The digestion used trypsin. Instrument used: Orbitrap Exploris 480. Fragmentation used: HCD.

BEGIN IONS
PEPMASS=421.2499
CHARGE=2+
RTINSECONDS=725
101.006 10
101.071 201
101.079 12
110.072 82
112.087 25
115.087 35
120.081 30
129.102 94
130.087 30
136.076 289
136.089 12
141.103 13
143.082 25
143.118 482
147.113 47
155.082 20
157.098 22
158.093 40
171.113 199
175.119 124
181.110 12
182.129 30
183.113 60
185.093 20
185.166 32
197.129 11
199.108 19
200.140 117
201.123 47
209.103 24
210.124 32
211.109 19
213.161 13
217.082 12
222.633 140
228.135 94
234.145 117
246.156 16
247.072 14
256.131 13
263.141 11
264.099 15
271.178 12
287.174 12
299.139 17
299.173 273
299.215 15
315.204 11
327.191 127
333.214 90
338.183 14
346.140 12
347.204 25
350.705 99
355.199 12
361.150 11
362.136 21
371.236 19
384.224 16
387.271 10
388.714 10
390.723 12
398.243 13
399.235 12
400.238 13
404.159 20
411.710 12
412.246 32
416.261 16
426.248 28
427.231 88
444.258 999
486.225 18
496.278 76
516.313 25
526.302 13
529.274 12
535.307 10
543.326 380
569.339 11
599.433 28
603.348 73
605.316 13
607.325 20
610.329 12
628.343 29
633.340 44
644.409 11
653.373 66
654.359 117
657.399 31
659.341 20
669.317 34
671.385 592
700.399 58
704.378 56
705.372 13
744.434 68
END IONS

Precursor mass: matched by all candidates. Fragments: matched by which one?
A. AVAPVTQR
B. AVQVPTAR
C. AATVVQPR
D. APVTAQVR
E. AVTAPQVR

B - AVQVPTAR. Totals of matched b and y ions: 3 for A, 10 for B, 3 for C, 1 for D and 3 for E.

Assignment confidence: 99%
Labelled peaks: imm Q at 101.071; imm R-NH3 at 112.087; a2 at 143.118; y1-NH3 at 158.093; b2 at 171.113; y1 at 175.119; int. VP at 197.129; int. PT at 199.108; int. VQ-CO at 200.140; y4²⁺ at 222.633; int. VQ at 228.135; y2 at 246.156; a3 at 271.178; b3 at 299.173; y6-H2O²⁺ at 327.191; y3 at 347.204; b4 at 398.243; parent-H2O²⁺ at 412.246; y4-H2O at 426.248; y4-NH3 at 427.231; y4 at 444.258; y5-NH3 at 526.302; y5 at 543.326; y6-H2O at 653.373; y6-NH3 at 654.359; y6 at 671.385